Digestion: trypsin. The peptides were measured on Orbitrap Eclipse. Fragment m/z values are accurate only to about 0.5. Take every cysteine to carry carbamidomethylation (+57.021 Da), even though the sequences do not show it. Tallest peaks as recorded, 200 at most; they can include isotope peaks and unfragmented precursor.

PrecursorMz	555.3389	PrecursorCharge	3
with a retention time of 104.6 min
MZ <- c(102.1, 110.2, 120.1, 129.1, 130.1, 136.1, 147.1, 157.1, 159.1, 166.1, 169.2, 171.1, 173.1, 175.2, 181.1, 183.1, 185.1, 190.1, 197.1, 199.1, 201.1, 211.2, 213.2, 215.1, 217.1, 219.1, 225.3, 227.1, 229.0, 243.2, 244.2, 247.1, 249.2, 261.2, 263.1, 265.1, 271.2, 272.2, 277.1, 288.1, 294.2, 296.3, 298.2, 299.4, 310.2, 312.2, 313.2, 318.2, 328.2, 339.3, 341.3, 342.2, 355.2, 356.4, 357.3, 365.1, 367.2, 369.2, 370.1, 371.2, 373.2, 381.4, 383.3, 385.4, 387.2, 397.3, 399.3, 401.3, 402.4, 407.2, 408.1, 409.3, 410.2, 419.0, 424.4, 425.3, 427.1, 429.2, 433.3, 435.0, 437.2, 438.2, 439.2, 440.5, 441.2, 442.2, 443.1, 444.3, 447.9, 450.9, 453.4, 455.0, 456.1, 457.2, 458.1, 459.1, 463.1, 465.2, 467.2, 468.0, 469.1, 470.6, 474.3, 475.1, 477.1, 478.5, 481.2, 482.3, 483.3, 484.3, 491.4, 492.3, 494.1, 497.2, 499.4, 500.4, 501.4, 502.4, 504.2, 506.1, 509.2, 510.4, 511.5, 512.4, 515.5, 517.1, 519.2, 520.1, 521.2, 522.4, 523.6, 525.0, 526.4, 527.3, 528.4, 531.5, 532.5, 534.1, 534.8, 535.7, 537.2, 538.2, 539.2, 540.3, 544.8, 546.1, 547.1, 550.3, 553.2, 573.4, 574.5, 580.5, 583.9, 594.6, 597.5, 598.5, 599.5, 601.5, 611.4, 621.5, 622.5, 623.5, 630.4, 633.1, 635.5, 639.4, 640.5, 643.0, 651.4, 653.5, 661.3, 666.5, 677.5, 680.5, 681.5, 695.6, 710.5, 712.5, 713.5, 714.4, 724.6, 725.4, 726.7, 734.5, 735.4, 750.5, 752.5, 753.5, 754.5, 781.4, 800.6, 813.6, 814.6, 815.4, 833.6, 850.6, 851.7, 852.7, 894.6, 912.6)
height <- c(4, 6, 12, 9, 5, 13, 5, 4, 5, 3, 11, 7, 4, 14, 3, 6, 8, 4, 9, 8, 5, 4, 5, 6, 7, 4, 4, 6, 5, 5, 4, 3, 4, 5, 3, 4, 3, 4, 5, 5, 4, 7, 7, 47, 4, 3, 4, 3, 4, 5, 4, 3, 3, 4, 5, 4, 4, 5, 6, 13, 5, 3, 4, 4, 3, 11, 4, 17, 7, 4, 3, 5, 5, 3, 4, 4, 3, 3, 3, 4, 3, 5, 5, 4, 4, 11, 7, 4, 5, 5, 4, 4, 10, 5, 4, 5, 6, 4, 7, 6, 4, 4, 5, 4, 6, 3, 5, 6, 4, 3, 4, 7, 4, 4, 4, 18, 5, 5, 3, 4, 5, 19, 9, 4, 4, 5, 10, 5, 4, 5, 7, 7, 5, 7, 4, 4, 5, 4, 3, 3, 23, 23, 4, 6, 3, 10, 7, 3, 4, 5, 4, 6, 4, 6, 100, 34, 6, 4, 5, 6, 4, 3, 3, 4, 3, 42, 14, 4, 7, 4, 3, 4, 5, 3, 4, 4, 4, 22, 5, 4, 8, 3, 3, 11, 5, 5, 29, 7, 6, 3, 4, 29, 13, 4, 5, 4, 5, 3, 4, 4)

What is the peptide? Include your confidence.
TPVVLELVTDPVILR
Match confidence: almost certain

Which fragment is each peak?
175.2 y1 | 401.3 y3 | 500.4 y4 | 597.5 y5 | 299.4 y5(2+) | 712.5 y6 | 813.6 y7 | 912.6 y8 | 199.1 b2 | 298.2 b3 | 397.3 b4 | 510.4 b5 | 639.4 b6 | 752.5 b7 | 734.5 b7-H2O | 501.4 y4 M+1 | 511.5 b5 M+1 | 598.5 y5 M+1 | 640.5 b6 M+1 | 713.5 y6 M+1 | 735.4 b7-H2O M+1 | 753.5 b7 M+1 | 814.6 y7 M+1

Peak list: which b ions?
b2, b3, b4, b5, b6 and b7.

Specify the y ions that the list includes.
y1, y3, y4, y5, y6, y7 and y8.